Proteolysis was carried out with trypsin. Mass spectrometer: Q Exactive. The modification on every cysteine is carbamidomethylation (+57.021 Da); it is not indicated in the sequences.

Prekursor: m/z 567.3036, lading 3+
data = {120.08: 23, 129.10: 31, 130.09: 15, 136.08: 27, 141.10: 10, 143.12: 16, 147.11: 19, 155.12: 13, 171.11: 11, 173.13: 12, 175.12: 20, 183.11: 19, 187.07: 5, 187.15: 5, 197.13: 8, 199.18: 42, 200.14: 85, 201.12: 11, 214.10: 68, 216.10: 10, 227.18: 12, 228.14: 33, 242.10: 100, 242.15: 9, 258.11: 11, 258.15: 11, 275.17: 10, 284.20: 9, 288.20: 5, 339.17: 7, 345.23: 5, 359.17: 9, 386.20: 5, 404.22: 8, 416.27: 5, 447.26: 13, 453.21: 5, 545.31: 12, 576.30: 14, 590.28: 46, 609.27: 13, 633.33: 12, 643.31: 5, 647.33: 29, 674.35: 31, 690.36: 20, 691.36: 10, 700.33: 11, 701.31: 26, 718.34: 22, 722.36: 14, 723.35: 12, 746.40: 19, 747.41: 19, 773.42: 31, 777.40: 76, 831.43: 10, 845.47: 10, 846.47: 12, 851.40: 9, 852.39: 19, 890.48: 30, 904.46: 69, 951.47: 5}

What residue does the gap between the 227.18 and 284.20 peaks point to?
The difference is 57.02, which corresponds to glycine (G), residue mass 57.02.

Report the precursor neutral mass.
Neutral mass = 3 × (m/z − 1.00728) = 1698.889 Da.

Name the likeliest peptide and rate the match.
LIGLAGETNIQGEEQK (high)

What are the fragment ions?
129.10 → y1-H2O
130.09 → y1-NH3
147.11 → y1
199.18 → a2
227.18 → b2
258.15 → y2-NH3
275.17 → y2
284.20 → b3
386.20 → y3-H2O
404.22 → y3
590.28 → y5
643.31 → y12-H2O²⁺
700.33 → y6-H2O
701.31 → y6-NH3
718.34 → y6
831.43 → y7